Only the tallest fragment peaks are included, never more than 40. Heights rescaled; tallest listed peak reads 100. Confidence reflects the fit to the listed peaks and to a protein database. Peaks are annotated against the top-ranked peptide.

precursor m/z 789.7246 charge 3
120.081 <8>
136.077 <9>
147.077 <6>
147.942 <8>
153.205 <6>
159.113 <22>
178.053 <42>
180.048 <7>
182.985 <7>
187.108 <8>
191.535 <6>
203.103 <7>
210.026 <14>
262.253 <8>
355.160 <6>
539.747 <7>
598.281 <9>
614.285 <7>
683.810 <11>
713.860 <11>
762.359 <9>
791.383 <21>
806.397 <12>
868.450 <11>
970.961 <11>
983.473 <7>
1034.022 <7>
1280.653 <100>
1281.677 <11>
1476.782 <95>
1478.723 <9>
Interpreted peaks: y12 (1280.653), y14 (1476.782), a2 (159.113), y16^2+ (868.450), b2 (187.108), b6-H2O (614.285), y19^2+ (1034.022), y18^2+ (983.473), internal TT (203.103)
Plausible peptides:
1. SVNTTEC[+57.0215]VPVPSSEHVAEIVGR	fairly confident
Modified residues: carbamidomethylation on C7
Chemical formula: C99H163N29O36S
Error: -0.7 ppm
Matched intensity: 53%
Bonds covered: 6 of 21
Protein match: RNA-binding E3 ubiquitin-protein ligase MEX3C (MEX3C, Q5U5Q3)
Observed mass: 2366.152 Da
Order not fixed by the main ion series: S1-V2, T5-E6, C7-V8, P9-V10, P11-R22

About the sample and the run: The analysed material came from Homo sapiens. Sample conditions: strain: HEK293T; material: cell lysate immunoprecipitate; genotype: overexpression of tagged ZMYND8, ubiquitin and SPOP. The digest was prepared with trypsin. Instrument used: LTQ Orbitrap Elite. Where isotope peaks gave a fragment's charge, it was converted to its singly charged m/z.